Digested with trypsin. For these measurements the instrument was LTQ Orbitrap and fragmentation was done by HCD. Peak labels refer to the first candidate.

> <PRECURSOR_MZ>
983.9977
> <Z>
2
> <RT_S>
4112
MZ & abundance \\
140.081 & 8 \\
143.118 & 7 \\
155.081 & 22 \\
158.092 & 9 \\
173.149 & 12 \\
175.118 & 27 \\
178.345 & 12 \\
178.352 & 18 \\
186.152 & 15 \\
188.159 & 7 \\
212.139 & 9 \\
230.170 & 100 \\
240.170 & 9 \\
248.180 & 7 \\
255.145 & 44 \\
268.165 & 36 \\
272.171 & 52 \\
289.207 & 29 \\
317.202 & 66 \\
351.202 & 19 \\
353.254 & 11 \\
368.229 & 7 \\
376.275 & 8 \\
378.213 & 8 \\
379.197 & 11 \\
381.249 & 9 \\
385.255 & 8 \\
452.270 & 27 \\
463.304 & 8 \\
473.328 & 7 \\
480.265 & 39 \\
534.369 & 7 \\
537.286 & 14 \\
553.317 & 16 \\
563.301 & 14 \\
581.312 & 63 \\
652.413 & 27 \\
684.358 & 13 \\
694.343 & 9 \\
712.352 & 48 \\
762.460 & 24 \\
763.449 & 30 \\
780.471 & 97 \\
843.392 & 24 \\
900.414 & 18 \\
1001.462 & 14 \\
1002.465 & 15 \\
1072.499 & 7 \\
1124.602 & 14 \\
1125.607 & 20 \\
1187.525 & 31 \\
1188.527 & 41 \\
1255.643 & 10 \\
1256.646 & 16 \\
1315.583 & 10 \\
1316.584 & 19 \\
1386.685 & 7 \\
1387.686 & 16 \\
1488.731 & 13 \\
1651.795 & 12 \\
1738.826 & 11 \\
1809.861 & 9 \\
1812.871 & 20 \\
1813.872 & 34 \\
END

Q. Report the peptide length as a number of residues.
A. 16 residues in total.

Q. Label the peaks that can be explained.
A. 155.08 -> int(PG), 158.09 -> y1-17, 175.12 -> y1, 230.17 -> intact tag, 255.15 -> y2-17, 268.17 -> int(PGL), 272.17 -> y2, 289.21 -> a1, 317.20 -> b1, 368.23 -> y3-17, 381.25 -> int(PGLI), 385.26 -> y3, 452.27 -> a2, 480.27 -> b2, 553.32 -> a3, 563.30 -> b3-18, 581.31 -> b3, 652.41 -> y6, 684.36 -> a4, 694.34 -> b4-18, 712.35 -> b4, 763.45 -> y7-17, 780.47 -> y7, 843.39 -> b5, 900.41 -> b6, 1001.46 -> b7, 1002.47 -> b7 13C, 1072.50 -> b8, 1124.60 -> y11, 1187.53 -> b9, 1188.53 -> b9 13C, 1255.64 -> y12, 1315.58 -> b10, 1386.69 -> y13

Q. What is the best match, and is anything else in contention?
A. [TMT6plex]-SYTMMGTADQPGLIPR 0.99

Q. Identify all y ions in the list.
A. y1, y2, y3, y6, y7, y11, y12 and y13.

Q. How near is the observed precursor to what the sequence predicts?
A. Compared with the calculated m/z (984.0000), the error amounts to -2.4 ppm.